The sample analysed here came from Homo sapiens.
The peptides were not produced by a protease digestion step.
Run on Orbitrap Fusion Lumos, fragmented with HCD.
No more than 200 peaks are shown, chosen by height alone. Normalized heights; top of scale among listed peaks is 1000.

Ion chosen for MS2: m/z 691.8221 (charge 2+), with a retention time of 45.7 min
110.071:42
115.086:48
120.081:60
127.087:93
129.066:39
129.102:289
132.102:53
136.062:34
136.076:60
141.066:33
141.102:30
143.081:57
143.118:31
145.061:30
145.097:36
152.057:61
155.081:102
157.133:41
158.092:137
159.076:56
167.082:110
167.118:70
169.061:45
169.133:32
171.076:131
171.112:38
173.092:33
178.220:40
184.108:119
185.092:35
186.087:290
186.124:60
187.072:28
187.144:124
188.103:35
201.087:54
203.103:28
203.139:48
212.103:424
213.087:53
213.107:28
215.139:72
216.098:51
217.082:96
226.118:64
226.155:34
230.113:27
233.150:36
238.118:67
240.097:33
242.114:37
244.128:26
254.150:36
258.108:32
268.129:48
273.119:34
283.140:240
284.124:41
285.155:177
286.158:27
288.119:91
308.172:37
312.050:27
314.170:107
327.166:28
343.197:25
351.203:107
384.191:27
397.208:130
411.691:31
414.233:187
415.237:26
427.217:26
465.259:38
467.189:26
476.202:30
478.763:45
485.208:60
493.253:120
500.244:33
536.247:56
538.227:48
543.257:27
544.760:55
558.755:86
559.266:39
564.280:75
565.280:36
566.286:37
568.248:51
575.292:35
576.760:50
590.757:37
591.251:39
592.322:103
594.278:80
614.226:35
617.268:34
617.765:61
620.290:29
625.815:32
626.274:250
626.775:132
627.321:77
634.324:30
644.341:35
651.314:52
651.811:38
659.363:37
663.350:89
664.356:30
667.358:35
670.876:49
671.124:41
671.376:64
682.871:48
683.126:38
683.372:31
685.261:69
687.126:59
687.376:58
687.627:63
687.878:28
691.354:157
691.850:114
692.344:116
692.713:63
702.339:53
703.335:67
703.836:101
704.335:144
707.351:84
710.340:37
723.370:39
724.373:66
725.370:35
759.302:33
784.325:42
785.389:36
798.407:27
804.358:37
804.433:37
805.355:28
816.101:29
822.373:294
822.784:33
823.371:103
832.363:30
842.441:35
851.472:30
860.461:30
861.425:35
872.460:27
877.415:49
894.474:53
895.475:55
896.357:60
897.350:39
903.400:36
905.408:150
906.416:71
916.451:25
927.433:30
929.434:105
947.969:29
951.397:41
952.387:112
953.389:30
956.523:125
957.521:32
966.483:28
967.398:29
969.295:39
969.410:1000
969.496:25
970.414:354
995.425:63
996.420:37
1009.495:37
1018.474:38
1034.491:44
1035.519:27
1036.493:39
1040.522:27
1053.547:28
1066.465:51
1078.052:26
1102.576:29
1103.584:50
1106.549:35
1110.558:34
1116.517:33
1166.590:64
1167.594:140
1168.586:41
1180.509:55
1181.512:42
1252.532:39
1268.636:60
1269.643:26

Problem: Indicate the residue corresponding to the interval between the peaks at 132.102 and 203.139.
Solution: The spacing comes out at 71.037. That corresponds to alanine (A), residue mass 71.037.

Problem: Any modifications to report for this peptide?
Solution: Yes, record oxidation on M9.

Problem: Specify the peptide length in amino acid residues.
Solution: Length: 13 residues.

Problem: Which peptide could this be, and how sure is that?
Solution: NAVAHVDDM[+15.9949]PNAL, probability 99%

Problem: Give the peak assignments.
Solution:
m/z 969.410: b_9
m/z 970.414: b_9+i
m/z 822.373: b_8
m/z 186.087: b_2
m/z 626.274: b_12(2+)
m/z 283.140: int(PNA)
m/z 414.233: y_4
m/z 285.155: b_3
m/z 905.408: b_9-64
m/z 158.092: a_2
m/z 626.775: b_12(2+)+i
m/z 397.208: y_4-17
m/z 493.253: b_5
m/z 952.387: b_9-17
m/z 592.322: b_6
m/z 823.371: b_8+i
m/z 707.351: b_7
m/z 906.416: b_9-64+i
m/z 617.765: b_12-17(2+)
m/z 485.208: b_9(2+)
m/z 1180.509: b_11
m/z 132.102: y_1
m/z 1066.465: b_10
m/z 268.129: b_3-17
m/z 203.139: y_2
m/z 169.061: b_2-17
m/z 1034.491: y_10-64
m/z 1181.512: b_11+i
m/z 110.071: H immonium
m/z 951.397: b_9-18
m/z 465.259: a_5
m/z 590.757: b_11(2+)
m/z 804.358: b_8-18
m/z 308.172: int(VAH)
m/z 575.292: b_6-17
m/z 617.268: b_12-18(2+)
m/z 411.691: b_8(2+)
m/z 953.389: b_9-17+i
m/z 476.202: b_9-18(2+)
m/z 805.355: b_8-18+i
m/z 286.158: b_3+i
m/z 467.189: int(HVDD)
m/z 415.237: y_4+i

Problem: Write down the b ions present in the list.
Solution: b2, b3, b5, b6, b7, b8, b9, b10, b11 and b12.

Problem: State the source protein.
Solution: Hemoglobin subunit alpha (HBA1, P69905), residues 69 to 81.

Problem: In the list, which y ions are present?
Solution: y1, y2 and y4.